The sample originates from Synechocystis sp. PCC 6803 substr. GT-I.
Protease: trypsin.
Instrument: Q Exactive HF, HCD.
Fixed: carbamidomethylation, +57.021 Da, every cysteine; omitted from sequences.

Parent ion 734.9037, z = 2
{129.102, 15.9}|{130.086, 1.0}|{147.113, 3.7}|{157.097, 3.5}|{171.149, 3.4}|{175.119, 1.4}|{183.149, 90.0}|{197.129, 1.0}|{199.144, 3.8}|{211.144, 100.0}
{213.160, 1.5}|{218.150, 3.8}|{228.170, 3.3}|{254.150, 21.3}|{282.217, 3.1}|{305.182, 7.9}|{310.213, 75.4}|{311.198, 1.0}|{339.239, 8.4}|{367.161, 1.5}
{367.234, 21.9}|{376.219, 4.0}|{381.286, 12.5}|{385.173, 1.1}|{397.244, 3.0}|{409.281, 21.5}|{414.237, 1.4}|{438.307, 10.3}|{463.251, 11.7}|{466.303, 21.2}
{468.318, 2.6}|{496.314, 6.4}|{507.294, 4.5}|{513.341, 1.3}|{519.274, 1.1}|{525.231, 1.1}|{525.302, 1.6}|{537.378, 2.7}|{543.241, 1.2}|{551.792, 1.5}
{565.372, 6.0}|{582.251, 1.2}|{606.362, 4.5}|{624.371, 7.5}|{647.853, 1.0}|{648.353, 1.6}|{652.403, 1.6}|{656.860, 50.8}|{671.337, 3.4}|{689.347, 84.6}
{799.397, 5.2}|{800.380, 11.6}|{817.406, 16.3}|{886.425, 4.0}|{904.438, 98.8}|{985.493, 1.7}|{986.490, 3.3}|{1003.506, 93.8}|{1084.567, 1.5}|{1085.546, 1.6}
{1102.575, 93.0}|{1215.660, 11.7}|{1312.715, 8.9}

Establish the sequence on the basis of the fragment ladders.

The precursor sits at m/z 734.9037 with charge 2+, so the neutral mass is 1467.793 Da.

y series, C-terminal end first, starting from the mass of water plus a proton (19.018):
y1 147.113: +128.095 = K
y2 218.150: +71.037 = A
y3 305.182: +87.032 = S
y4 376.219: +71.037 = A
y5 463.251: +87.032 = S
y7 689.347: +226.096 = tentatively E + P, order unknown
y8 817.406: +128.059 = Q
y9 904.438: +87.032 = S
y10 1003.506: +99.068 = V
y11 1102.575: +99.069 = V
y12 1215.660: +113.085 = L/I
y13 1312.715: +97.055 = P
Subtract the last y ion from the whole peptide (MH+): 156.09 = tentatively R, or G + V, order unknown

With a proton (1.007) as the starting point, the b ladder from the N-terminus reads:
b 157.097: +156.090 = tentatively R, or G + V, order unknown
b 254.150: +97.053 = P
b 367.234: +113.084 = L/I
b 466.303: +99.069 = V
b 565.372: +99.069 = V
b 652.403: +87.031 = S

Putting the steps together: [156.090 Da]PLVVSQ[226.096 Da]SASAK. This is not a full sequence. Any L could be I.

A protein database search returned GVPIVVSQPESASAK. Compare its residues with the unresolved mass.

156.090 Da is GV, whose residues add up to 156.090.
226.096 Da is PE, whose residues add up to 226.095.
Calculated mass 1467.793 Da; observed 1467.793 Da.

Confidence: confident
Ions assigned:
* 147.113 = y1
* 218.150 = y2
* 305.182 = y3
* 376.219 = y4
* 463.251 = y5
* 689.347 = y7
* 817.406 = y8
* 904.438 = y9
* 1003.506 = y10
* 1102.575 = y11
* 551.792 = y11^2+
* 1215.660 = y12
* 1312.715 = y13
* 656.860 = y13^2+
* 157.097 = b2
* 254.150 = b3
* 367.234 = b4
* 466.303 = b5
* 565.372 = b6
* 652.403 = b7
* 130.086 = y1-NH3
* 671.337 = y7-H2O
* 799.397 = y8-H2O
* 800.380 = y8-NH3
* 886.425 = y9-H2O
* 985.493 = y10-H2O
* 1084.567 = y11-H2O
* 1085.546 = y11-NH3
* 647.853 = y13-H2O^2+
* 648.353 = y13-NH3^2+
* 129.102 = a2
* 339.239 = a4
* 438.307 = a5
* 537.378 = a6
* 171.149 = internal VV-CO
* 183.149 = internal PI-CO
* 197.129 = internal VP
* 199.144 = internal VV
* 211.144 = internal PI
* 213.160 = internal IV
* 310.213 = internal VPI
* 385.173 = internal PESA
* 409.281 = internal VPIV
* 414.237 = internal VVSQ
* 496.314 = internal PIVVS
* 543.241 = internal PESASA
* 624.371 = internal PIVVSQ